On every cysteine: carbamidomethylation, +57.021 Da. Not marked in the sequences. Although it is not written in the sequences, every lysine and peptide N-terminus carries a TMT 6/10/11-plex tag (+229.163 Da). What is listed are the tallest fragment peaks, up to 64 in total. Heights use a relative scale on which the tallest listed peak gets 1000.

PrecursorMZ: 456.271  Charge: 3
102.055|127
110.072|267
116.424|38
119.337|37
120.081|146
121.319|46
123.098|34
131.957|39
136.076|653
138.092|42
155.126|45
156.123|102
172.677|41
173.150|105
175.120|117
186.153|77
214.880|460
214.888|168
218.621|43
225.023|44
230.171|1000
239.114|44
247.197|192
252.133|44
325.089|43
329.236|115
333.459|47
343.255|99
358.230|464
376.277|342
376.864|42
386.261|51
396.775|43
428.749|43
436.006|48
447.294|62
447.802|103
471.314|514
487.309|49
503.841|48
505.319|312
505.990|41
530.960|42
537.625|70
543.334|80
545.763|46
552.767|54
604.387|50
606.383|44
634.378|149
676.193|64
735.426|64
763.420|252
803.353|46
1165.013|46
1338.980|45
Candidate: QIYEVEK (very strong)
Chemical formula: C57[13C]8H105N11[15N]2O18 | Matched intensity: 54% | Cleavages seen: 6 of 6 | Protein match: Large ribosomal subunit protein uL1m (MRPL1, Q9BYD6) | Location: 95-101 | Precursor neutral mass: 1365.791 Da | Order not fixed by the main ion series: none
Fragment matches: {"230.171": "whole tag", "136.076": "immonium Y", "471.314": "b2", "358.230": "b1", "376.277": "y1", "505.319": "y2", "763.420": "b4", "634.378": "b3", "102.055": "immonium E", "735.426": "a4", "604.387": "y3", "487.309": "y2-H2O", "606.383": "a3"}

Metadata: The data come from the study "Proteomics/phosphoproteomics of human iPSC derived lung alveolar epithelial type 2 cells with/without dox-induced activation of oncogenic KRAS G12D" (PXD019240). Source species: Homo sapiens. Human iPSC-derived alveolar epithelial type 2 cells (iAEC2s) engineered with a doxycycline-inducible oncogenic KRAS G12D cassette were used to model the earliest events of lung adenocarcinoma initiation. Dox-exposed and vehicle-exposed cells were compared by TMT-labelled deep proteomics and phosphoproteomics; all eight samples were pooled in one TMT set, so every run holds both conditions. Experimental condition: strain: iPSC line with NKX2-1 GFP and SFTPC tdTomato reporters; material: iPSC-derived alveolar epithelial type 2 cells; genotype: doxycycline-inducible KRAS G12D in AAVS1; extract: whole proteome; tmt mix: doxycycline vs vehicle. For digestion, trypsin was used. Note that the instrument was Q Exactive HF-X. Where isotope peaks gave a fragment's charge, it was converted to its singly charged m/z.